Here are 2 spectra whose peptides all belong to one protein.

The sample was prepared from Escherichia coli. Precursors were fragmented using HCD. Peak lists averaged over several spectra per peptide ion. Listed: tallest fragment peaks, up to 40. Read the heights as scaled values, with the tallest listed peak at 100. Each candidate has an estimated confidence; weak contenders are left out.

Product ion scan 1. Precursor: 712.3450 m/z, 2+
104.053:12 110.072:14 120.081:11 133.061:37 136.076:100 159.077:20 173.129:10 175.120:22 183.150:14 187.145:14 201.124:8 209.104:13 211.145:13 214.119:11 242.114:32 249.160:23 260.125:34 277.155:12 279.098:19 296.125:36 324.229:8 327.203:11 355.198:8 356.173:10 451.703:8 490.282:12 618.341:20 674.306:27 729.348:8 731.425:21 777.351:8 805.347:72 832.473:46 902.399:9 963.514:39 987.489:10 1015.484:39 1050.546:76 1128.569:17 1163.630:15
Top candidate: AHFGFNMPILYN - very high, 99%
Fragment annotation: 104.053 (M immonium); 110.072 (H immonium); 120.081 (F immonium); 133.061 (y1); 136.076 (Y immonium); 183.150 (internal PI-CO); 209.104 (b2); 211.145 (internal PI); 249.160 (internal LY-CO); 277.155 (internal LY); 279.098 (y2-NH3); 296.125 (y2); 324.229 (internal PIL); 356.173 (b3); 451.703 (b8(2+)); 674.306 (b6); 777.351 (a7); 805.347 (b7); 902.399 (b8); 987.489 (a9); 1015.484 (b9); 1128.569 (b10)

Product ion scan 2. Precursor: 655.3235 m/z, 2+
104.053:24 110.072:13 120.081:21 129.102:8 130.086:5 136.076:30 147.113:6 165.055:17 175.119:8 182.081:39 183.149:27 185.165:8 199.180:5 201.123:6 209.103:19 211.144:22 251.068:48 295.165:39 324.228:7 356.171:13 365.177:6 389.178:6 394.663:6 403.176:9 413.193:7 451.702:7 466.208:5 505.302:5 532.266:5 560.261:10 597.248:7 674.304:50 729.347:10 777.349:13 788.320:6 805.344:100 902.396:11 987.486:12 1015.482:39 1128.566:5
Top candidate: AHFGFNMPILY - very high, 99%
Fragment annotation: 104.053 (M immonium); 110.072 (H immonium); 120.081 (F immonium); 136.076 (Y immonium); 182.081 (y1); 183.149 (internal PI-CO); 209.103 (b2); 211.144 (internal PI); 295.165 (y2); 324.228 (internal PIL); 356.171 (b3); 394.663 (b7-NH3(2+)); 403.176 (b7(2+)); 413.193 (b4); 451.702 (b8(2+)); 466.208 (internal FGFN); 505.302 (y4); 532.266 (a5); 560.261 (b5); 674.304 (b6); 777.349 (a7); 788.320 (b7-NH3); 805.344 (b7); 902.396 (b8); 987.486 (a9); 1015.482 (b9); 1128.566 (b10)

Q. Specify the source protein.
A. Glyoxylate/hydroxypyruvate reductase B (ghrB, P37666).

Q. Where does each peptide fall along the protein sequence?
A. AHFGFNMPILY (164-174), AHFGFNMPILYN (164-175).

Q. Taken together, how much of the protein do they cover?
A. A total of 12 of 324 residues (4%).